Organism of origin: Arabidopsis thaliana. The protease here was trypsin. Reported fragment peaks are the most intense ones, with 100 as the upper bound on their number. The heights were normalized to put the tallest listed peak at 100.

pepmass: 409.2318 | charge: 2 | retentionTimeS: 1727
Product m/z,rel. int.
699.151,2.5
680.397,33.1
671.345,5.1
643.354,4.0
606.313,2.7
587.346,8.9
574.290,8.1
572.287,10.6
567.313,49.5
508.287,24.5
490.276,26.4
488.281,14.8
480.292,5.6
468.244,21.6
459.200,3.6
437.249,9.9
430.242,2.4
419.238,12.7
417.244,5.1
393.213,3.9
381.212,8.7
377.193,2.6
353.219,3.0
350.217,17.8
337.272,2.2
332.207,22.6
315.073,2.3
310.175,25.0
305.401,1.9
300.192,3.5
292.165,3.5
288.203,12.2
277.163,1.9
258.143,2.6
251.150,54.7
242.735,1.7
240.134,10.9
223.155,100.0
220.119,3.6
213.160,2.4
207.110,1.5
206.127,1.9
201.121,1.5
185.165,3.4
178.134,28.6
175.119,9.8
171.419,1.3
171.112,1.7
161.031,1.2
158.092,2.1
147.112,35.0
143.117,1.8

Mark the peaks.
147.112 y1 +K; 310.175 y2 +Y; 381.212 y3 +A; 468.244 y4 +S; 567.313 y5 +V; 680.397 y6 +I; 251.150 b2 +HI; 350.217 b3 +V; 437.249 b4 +S; 508.287 b5 +A; 671.345 b6 +Y; 292.165 y2-H2O; 332.207 b3-H2O; 419.238 b4-H2O; 490.276 b5-H2O; 223.155 a2; 480.292 a5; 643.354 a6; 185.165 internal IV-CO; 213.160 internal IV; 240.134 internal VSA-H2O; 258.143 internal VSA; 300.192 internal IVS

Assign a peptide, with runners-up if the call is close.
HIVSAYK (almost certain)

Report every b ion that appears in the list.
b2, b3, b4, b5 and b6.

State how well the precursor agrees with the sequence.
-0.4 ppm, based on a calculated m/z of 409.2320.